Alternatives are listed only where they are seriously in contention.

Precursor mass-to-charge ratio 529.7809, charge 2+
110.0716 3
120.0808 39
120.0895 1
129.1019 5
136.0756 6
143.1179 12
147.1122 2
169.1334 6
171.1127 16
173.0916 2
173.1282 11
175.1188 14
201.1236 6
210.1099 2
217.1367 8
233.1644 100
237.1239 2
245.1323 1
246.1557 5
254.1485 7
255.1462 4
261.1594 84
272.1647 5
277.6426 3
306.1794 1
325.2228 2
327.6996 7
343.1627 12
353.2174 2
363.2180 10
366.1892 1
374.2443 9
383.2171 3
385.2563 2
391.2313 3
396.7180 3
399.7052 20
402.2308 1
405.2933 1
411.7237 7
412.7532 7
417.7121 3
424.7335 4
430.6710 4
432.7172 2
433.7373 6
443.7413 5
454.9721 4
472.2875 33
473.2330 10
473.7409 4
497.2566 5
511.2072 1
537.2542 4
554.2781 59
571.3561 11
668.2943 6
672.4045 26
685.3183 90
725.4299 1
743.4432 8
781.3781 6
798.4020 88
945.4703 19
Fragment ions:
ion	m/z
y1 +R	175.1188
y2 +A	246.1557
y3 +H	383.2171
y4 +N	497.2566
y5 +G	554.2781
y5 2+	277.6426
y6 +M	685.3183
y6 2+	343.1627
y7 +I	798.4020
y7 2+	399.7052
y8 +F	945.4703
b2 +IF	261.1594
b3 +I	374.2443
y3-NH3	366.1892
y5-NH3	537.2542
y6-NH3	668.2943
y7-NH3	781.3781
a2	233.1644
IM-CO internal	217.1367
IM internal	245.1323
immonium H	110.0716
immonium F	120.0808
Best hit: IFIMGNHAR
Estimated confidence: 0.99
Formula: C47H75N15O11S
Calculated mass: 1057.5491 Da
Error: -1.8 ppm
Backbone bonds with an ion: 8 of 8
From protein: Melanoma-associated antigen E1 (MAGEE1, Q9HCI5)
Protein positions: 845-853
Organism: Homo sapiens
Residues whose order the peaks leave open: none

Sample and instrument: The sample analysed here came from Homo sapiens. Frag. method: HCD.